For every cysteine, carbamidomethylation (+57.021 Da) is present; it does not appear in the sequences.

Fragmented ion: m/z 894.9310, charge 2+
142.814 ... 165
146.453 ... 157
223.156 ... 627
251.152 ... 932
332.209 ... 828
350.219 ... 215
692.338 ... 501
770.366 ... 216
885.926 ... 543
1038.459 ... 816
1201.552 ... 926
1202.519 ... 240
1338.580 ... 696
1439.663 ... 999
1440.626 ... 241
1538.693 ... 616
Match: HLVTHYNMTPEQYR
Confidence: 90%
Calculated mass: 1787.8413 Da; Precursor mass error: +3.4 ppm; Share of listed intensity explained: 88%; Bonds covered: 6 of 13; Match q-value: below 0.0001; Source protein: Transcriptional regulator (BruAb1_0591, Q57EG5); Location: 93-106; Protein's organism: Brucella abortus; Precursor neutral mass: 1787.847 Da
Assignments:
- y5+, 692.338
- y8+, 1038.459
- y9+, 1201.552
- y10+, 1338.580
- y11+, 1439.663
- y12+, 1538.693
- b2+, 251.152
- b3+, 350.219
- b3-H2O+, 332.209
- a2+, 223.156
- precursor-H2O++, 885.926

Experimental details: Material from Brucella abortus was analysed. The sample: strain: 104-M; material: cells. Protease used: trypsin. Mass spectrometer used: Q Exactive.